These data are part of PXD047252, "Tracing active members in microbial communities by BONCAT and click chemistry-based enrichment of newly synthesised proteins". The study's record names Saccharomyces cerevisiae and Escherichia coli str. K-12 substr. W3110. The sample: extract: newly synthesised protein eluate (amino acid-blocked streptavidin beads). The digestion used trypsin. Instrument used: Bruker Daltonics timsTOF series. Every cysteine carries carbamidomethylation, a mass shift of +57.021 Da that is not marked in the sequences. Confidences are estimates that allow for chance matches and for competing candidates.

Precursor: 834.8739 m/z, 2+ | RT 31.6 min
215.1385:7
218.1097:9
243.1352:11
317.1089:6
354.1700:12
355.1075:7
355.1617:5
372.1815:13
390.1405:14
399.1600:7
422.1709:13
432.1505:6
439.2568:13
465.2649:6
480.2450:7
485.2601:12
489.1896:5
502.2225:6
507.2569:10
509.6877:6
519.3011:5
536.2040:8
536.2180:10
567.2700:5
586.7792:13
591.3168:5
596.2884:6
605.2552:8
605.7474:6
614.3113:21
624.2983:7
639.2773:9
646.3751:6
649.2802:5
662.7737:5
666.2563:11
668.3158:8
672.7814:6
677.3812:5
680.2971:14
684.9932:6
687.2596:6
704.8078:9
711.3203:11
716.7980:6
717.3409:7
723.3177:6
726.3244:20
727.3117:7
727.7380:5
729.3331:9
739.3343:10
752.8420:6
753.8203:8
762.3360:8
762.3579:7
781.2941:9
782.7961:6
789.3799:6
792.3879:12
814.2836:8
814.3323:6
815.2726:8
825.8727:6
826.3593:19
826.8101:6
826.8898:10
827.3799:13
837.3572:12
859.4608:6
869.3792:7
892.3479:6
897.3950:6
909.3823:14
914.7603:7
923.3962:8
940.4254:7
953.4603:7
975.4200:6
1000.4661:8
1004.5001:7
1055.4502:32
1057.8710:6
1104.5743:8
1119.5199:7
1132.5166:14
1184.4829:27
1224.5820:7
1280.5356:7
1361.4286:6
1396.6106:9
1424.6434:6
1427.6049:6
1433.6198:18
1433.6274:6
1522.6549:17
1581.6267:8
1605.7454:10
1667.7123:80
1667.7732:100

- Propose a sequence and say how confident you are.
  #1 EIELEDKFENM[Oxidation]GAQ [secure, 99%]

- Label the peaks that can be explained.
  1055.4502: y9
1184.4829: y10
614.3113: b5
726.3244: b12^2
826.3593: parent-17^2
1522.6549: b13
372.1815: b3
422.1709: y4
354.1700: b3-18
485.2601: b4
711.3203: b6-18
243.1352: b2
536.2180: y5
218.1097: y2
729.3331: b6
704.8078: y12-18^2
923.3962: y8-17
215.1385: a2
624.2983: b10^2
1280.5356: y11-17
940.4254: y8
1004.5001: b8
752.8420: b13-18^2
1433.6274: b12-18
825.8727: parent-18^2
596.2884: b5-18
649.2802: y11^2
567.2700: b9^2

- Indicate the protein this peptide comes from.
  Chaperonin GroEL (groEL, P0A6F7, Escherichia coli), residues 59 to 72.